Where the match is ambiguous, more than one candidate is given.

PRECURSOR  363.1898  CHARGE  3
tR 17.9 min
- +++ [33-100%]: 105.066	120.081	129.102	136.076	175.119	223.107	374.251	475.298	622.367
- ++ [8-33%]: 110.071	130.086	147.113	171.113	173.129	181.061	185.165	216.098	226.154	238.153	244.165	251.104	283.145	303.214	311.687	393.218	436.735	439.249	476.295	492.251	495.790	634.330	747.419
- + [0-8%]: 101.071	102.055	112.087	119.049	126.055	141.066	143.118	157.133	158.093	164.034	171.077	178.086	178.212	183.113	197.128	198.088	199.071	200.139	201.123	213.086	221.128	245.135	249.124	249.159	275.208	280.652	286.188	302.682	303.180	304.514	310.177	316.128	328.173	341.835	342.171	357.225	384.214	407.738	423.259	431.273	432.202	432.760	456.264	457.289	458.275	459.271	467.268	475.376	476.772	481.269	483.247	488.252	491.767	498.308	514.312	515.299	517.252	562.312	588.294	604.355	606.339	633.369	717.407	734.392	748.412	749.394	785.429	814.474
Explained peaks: 175.119 -> y1 +R, 303.214 -> y2 +K, 374.251 -> y3 +A, 475.298 -> y4 +T, 238.153 -> y4²⁺, 622.367 -> y5 +F, 311.687 -> y5²⁺, 785.429 -> y6 +Y, 393.218 -> y6²⁺, 436.735 -> y7²⁺ +S, 216.098 -> b2 +SQ, 158.093 -> y1-NH3, 286.188 -> y2-NH3, 357.225 -> y3-NH3, 457.289 -> y4-H2O, 458.275 -> y4-NH3, 604.355 -> y5-H2O, 302.682 -> y5-H2O²⁺, 384.214 -> y6-H2O²⁺, 492.251 -> y8-NH3²⁺, 198.088 -> b2-H2O, 199.071 -> b2-NH3, 200.139 -> AK internal, 221.128 -> FT-CO internal, 223.107 -> SY-CO internal, 249.124 -> FT internal, 251.104 -> SY internal, 101.071 -> immonium Q, 112.087 -> immonium R-NH3, 120.081 -> immonium F, 136.076 -> immonium Y, 303.180 -> y5-H2O²⁺+i, 459.271 -> y4-NH3+i, 476.295 -> y4+i
Proposed peptide: SQSYFTAKR
Estimated confidence: 99%
Precursor mass error: +1.6 ppm | Cleavages seen: 7 of 8 | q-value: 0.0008 | Observed mass: 1086.548 Da

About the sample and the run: Conditions of this sample: run type: standard; material: synthetic tryptic peptide pool. For these measurements the instrument was Orbitrap Fusion ETD and fragmentation was done by HCD. Source: synthetic peptides.